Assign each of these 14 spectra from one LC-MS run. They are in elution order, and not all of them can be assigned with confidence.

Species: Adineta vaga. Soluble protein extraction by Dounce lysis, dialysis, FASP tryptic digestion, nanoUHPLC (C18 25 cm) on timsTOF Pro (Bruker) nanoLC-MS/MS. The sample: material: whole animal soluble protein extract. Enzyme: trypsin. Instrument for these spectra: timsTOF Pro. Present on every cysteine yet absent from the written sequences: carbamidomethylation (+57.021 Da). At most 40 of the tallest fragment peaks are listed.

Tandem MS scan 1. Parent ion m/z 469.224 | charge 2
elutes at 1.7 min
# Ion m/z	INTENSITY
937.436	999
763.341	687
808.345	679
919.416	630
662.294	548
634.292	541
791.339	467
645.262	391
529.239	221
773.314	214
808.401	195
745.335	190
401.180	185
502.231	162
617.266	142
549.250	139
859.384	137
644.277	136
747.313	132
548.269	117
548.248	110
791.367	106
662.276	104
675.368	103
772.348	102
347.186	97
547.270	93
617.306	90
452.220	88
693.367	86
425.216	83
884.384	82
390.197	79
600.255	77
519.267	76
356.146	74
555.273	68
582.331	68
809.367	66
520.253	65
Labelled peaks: 937.436 parent, 763.341 a6, 662.294 b5, 791.339 b6, 645.262 b5-NH3, 773.314 b6-H2O, 808.401 y6, 401.180 b3, 644.277 b5-H2O, 548.248 b4, 791.367 y6-NH3, 675.368 y5-H2O, 347.186 y5(2+), 693.367 y5, 390.197 y3, 519.267 y4-H2O, 520.253 y4-NH3
Leading candidate: EDRFNEK
Confidence: 90%
Other possibilities: none

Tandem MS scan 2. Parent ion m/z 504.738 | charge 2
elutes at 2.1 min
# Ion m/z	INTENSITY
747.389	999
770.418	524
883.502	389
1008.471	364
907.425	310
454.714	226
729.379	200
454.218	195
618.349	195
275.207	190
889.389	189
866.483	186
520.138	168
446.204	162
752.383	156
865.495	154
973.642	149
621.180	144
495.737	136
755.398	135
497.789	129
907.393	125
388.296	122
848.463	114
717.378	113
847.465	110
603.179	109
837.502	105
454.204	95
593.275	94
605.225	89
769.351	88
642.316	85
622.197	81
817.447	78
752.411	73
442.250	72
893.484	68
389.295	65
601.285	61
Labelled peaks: 747.389 y6, 1008.471 parent, 907.425 y7, 729.379 y6-H2O, 454.218 y7(2+), 618.349 y5, 275.207 y2, 520.138 CEDD internal, 621.180 b5, 495.737 parent-H2O(2+), 388.296 y3, 603.179 b5-H2O
Leading candidate: TCEDDIKK
Confidence: 85%
Other possibilities: none

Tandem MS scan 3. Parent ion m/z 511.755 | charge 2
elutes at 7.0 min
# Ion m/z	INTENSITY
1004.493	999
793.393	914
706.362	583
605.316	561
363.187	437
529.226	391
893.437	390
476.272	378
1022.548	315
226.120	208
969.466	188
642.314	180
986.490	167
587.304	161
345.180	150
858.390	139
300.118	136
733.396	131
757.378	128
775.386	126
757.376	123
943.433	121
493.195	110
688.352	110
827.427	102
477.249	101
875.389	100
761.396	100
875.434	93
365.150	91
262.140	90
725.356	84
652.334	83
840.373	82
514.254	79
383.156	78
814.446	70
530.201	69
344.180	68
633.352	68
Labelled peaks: 793.393 y7, 706.362 y6, 605.316 y5, 363.187 y3, 529.226 b5-H2O, 476.272 y4, 642.314 b6-H2O, 587.304 y5-H2O, 345.180 y3-H2O, 858.390 b8-H2O, 300.118 b3-NH3, 775.386 y7-H2O, 688.352 y6-H2O, 262.140 y2, 344.180 TEL internal
Leading candidate: QTSTELTDK
Confidence: 99%
Other possibilities: none

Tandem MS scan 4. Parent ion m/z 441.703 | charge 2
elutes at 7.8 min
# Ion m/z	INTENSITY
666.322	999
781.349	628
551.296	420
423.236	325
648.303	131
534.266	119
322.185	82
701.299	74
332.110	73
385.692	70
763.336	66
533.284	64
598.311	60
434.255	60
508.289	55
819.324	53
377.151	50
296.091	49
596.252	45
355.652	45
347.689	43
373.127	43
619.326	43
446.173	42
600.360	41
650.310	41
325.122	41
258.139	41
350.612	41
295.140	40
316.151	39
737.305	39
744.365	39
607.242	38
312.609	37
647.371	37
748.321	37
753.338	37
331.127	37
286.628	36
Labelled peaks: 666.322 y5, 781.349 y6, 551.296 y4, 423.236 y3, 534.266 y4-NH3, 322.185 y2, 332.110 b3, 763.336 y6-H2O, 533.284 y4-H2O
Leading candidate: TDDQTFR
Confidence: 95%
Other possibilities: none

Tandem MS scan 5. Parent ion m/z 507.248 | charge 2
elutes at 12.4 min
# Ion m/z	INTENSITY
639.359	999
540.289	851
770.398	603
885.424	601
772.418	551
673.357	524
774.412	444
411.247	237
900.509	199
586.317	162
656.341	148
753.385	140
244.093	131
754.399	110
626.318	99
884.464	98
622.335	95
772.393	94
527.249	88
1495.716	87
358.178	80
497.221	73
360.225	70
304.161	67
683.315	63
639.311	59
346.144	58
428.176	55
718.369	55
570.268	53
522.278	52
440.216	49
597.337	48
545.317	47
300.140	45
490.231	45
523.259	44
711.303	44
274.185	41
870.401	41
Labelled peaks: 639.359 y5, 540.289 y4, 770.398 y6, 885.424 y7, 411.247 y3, 244.093 b3, 622.335 y5-NH3, 497.221 MVEH internal, 346.144 DMV internal, 522.278 y4-H2O, 523.259 y4-NH3, 274.185 y2
Leading candidate: GADMVEHVR
Confidence: 98%
Other possibilities: none
Probably mixed in: LKVSPENVK [z=2] - 360.225 y3, 586.317 y5, 772.418 y7, 900.509 y8

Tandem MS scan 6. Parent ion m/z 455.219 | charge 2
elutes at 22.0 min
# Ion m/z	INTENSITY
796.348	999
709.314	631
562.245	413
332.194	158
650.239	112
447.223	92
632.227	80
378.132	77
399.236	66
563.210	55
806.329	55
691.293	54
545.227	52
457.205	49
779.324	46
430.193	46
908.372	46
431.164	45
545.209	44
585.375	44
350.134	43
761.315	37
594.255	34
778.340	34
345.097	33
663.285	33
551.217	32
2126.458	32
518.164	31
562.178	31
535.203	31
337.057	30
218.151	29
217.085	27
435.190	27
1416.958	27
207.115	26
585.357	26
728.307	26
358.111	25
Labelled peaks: 796.348 y7, 709.314 y6, 562.245 y5, 332.194 y3, 447.223 y4, 378.132 FDD internal, 691.293 y6-H2O, 545.227 y5-NH3, 779.324 y7-NH3, 430.193 y4-NH3, 350.134 SFD internal, 778.340 y7-H2O, 218.151 y2
Leading candidate: LSFDDNAK
Confidence: 99%
Other possibilities: none

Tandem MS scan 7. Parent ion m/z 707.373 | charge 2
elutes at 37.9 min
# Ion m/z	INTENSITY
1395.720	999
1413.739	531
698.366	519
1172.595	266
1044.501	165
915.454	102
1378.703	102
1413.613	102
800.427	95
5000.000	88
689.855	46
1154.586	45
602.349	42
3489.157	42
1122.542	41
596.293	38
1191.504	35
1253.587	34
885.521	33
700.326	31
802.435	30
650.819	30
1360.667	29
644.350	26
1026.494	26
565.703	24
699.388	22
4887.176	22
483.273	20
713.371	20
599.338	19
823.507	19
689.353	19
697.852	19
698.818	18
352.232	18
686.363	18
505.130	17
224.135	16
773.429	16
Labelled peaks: 1413.739 parent, 698.366 parent-H2O(2+), 1172.595 y9, 1044.501 y8, 915.454 y7, 800.427 y6, 1154.586 y9-H2O, 596.293 b5-H2O, 1026.494 y8-H2O, 699.388 y5, 352.232 b3-H2O, 224.135 b2-H2O
Leading candidate: QLKEDTTYIFR
Confidence: 99%
Other possibilities: none

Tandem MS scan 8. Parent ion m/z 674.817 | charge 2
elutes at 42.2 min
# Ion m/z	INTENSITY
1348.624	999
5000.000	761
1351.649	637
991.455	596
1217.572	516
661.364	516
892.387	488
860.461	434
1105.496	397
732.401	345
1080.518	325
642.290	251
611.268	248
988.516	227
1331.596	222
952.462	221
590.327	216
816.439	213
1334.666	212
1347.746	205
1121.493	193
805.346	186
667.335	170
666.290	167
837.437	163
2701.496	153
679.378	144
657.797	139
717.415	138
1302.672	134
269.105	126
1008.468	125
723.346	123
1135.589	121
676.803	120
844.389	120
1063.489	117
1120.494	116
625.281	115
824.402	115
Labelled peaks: 1348.624 parent, 1217.572 y9, 1080.518 y8, 667.335 b5, 269.105 b2, 1063.489 y8-NH3
Leading candidate: MHLREQEYDK
Confidence: 60%
Other possibilities: MHNRTTQSSMR [10%]
Another sequence also explains some of the peaks.

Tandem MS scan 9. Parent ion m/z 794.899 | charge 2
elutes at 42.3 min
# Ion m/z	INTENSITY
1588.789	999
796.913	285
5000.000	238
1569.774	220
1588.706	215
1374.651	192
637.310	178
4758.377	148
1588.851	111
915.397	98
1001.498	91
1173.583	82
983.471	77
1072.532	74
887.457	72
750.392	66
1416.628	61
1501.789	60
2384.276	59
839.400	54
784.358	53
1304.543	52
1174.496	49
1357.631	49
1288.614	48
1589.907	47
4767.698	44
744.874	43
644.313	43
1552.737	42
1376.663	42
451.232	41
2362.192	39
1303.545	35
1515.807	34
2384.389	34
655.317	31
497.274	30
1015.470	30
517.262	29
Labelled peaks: 1588.789 parent, 1374.651 y11, 637.310 y4, 1001.498 y7, 1173.583 y9, 1072.532 y8, 887.457 y6, 750.392 y5, 839.400 b8, 1357.631 y11-NH3, 644.313 y10(2+), 451.232 y3, 517.262 b5
Leading candidate: TLSNTANHIWFER
Confidence: 99%
Other possibilities: none
Probably mixed in: TALECVMEVDHER [z=2] - 655.317 y5, 784.358 y6, 915.397 y7, 1174.496 y9, 1303.545 y10, 1416.628 y11

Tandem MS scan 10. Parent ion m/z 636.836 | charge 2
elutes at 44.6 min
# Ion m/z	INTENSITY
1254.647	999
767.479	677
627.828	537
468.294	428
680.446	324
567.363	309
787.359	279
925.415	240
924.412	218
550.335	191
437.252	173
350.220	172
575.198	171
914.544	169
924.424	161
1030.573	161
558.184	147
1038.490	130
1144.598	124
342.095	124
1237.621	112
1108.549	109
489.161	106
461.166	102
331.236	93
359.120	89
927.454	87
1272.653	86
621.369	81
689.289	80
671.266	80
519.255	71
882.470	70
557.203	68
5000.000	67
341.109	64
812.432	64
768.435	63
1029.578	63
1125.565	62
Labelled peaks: nothing assigned
Leading candidate: unidentified

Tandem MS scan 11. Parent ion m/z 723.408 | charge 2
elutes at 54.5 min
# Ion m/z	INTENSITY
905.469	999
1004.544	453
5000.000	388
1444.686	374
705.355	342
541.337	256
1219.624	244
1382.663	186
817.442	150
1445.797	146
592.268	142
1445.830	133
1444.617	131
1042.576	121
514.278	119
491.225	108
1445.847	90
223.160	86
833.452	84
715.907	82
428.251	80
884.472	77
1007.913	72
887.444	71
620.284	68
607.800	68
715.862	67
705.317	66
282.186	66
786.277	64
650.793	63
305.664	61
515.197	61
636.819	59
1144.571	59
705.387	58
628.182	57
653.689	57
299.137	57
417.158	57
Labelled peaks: 905.469 y8, 1004.544 y9, 705.355 y6, 541.337 b5, 1219.624 y11, 1445.797 parent, 592.268 y5, 491.225 y4, 428.251 LTNV internal, 887.444 y8-H2O
Leading candidate: ILTNVSILTNSDR
Confidence: 95%
Other possibilities: none

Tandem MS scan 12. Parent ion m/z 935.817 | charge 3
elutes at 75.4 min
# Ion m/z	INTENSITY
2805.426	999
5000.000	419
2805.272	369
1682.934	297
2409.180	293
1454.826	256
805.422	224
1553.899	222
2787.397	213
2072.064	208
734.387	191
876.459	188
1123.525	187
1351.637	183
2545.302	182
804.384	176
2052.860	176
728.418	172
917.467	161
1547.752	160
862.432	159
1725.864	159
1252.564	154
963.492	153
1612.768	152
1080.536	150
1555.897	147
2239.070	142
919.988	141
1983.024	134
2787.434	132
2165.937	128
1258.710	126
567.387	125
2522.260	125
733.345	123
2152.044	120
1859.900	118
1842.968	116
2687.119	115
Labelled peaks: 1682.934 b16, 2409.180 y23, 1123.525 y11, 804.384 y8, 2522.260 y24
Leading candidate: GLLLGM[+15.9949]IGKSLLHAFDGYVNNPSGTSK
Confidence: 40%
Other possibilities: none

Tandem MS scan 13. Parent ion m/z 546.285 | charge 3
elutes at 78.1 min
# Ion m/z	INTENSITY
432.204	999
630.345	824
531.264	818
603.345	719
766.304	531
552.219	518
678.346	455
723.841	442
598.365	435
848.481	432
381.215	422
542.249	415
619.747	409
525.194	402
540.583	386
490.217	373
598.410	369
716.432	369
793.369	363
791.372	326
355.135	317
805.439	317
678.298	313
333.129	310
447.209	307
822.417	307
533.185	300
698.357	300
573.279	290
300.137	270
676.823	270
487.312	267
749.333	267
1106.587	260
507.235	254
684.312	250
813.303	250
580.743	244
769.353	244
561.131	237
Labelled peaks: 432.204 y3, 630.345 y5, 531.264 y4, 603.345 b5, 490.217 MCVV internal, 716.432 b6, 1106.587 b9
Leading candidate: KLVDFLMCVVPCR
Confidence: 85%
Other possibilities: none

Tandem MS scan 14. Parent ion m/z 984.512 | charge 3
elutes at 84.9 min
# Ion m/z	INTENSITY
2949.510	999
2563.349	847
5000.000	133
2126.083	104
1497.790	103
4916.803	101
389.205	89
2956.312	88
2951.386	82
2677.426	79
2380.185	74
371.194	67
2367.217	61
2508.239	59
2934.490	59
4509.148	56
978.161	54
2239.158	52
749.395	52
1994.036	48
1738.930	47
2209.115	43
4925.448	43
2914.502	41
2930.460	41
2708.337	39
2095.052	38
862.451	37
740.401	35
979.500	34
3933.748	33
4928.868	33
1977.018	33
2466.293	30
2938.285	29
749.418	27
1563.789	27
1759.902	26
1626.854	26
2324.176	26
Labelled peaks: 2563.349 y22, 2126.083 b20-NH3, 389.205 b4, 371.194 b4-H2O, 2367.217 y20, 2466.293 y21
Leading candidate: STLSPVPSLSISEIDRSPYIYMSPRR
Confidence: 60%
Other possibilities: STSIPVFSHDSAATISRLPEQHVATATK [15%]
Another sequence also explains some of the peaks.